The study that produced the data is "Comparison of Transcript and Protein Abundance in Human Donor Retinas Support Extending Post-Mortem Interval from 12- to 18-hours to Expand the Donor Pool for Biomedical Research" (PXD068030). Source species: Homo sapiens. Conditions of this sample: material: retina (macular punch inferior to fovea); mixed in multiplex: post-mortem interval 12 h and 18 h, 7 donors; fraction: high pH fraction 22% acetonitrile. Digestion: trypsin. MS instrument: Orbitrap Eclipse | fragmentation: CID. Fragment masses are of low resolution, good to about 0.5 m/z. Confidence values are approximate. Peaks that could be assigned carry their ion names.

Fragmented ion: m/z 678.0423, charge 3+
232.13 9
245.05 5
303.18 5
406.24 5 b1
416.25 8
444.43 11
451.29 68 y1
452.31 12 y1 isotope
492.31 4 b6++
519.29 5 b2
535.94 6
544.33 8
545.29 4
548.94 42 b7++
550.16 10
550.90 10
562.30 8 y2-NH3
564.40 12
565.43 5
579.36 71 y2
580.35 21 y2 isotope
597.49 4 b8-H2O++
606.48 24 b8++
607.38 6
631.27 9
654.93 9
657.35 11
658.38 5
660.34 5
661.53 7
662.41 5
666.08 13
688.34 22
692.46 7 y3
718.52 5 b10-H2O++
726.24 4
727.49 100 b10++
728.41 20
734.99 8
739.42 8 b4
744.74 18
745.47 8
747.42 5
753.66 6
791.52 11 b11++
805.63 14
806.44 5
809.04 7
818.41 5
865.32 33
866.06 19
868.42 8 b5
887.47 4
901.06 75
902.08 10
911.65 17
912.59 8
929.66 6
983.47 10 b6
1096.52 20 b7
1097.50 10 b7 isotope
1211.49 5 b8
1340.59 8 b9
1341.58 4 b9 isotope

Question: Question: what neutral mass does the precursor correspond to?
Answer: The neutral mass is 2031.105 Da, from (m/z − 1.00728) × 3.

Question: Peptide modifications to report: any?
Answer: Yes, specifically a TMTpro tag on the N-terminus and a TMTpro tag on K12.

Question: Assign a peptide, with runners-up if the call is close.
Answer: (+304.21)-TLGYEDLDELQK(+304.21) 99%

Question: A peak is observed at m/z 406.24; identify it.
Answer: Identity of m/z 406.24: b1 - the first residue (T), charge 1+.

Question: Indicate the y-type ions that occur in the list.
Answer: y1, y2 and y3.